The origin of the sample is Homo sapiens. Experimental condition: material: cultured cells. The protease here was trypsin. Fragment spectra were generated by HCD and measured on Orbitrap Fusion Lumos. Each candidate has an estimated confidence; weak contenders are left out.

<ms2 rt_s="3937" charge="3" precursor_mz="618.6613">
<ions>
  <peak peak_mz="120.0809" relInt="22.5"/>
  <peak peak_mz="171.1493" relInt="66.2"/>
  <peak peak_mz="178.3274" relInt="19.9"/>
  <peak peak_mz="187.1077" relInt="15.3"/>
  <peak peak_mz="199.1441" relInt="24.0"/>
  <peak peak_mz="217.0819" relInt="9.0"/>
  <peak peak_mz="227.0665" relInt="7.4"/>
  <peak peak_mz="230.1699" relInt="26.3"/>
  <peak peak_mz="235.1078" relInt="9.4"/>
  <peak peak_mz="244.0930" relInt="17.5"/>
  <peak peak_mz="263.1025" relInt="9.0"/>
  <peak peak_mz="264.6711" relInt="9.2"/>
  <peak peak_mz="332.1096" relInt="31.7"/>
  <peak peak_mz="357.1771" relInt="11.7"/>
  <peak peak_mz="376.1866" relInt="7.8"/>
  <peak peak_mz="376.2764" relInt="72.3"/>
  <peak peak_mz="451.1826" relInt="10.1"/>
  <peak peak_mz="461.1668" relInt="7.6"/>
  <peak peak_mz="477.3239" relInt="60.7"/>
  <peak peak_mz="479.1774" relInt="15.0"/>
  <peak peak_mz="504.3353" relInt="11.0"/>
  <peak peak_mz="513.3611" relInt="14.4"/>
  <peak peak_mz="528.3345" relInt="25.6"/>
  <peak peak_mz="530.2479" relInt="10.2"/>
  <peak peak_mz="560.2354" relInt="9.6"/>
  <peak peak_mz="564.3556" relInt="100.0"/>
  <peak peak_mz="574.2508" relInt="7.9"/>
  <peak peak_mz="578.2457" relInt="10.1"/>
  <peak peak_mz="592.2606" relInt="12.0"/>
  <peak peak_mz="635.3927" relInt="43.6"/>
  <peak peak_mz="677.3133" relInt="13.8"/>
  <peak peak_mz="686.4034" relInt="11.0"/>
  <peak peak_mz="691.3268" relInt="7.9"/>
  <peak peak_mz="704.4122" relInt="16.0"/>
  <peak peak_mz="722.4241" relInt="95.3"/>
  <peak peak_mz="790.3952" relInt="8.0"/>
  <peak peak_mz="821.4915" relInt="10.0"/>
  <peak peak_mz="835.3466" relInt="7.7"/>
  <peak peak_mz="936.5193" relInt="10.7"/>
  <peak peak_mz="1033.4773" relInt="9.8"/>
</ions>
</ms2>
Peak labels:
immonium F 120.0809
a2 171.1493
internal VS 187.1077
b2 199.1441
internal SE 217.0819
whole tag 230.1699
internal DF-CO 235.1078
internal QD 244.0930
internal DF 263.1025
internal SED 332.1096
internal LQD 357.1771
internal DFL 376.1866
y1 376.2764
y2 477.3239
internal SEDF 479.1774
b5 530.2479
y3 564.3556
y4 635.3927
b6 677.3133
y5-H2O 704.4122
y5 722.4241
b7 790.3952
y6 821.4915
y7 936.5193
b9 1033.4773
Shortlist:
1. VVSEDFLQDVSASTK(+229.16) (prob. 99%)
Formula: C78[13C]4H133N18[15N]O29; Precursor error: -0.0 ppm; Explained intensity: 81%; Backbone bonds with an ion: 11 of 14; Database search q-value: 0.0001; Source protein: Poly [ADP-ribose] polymerase 1 (PARP1, P09874)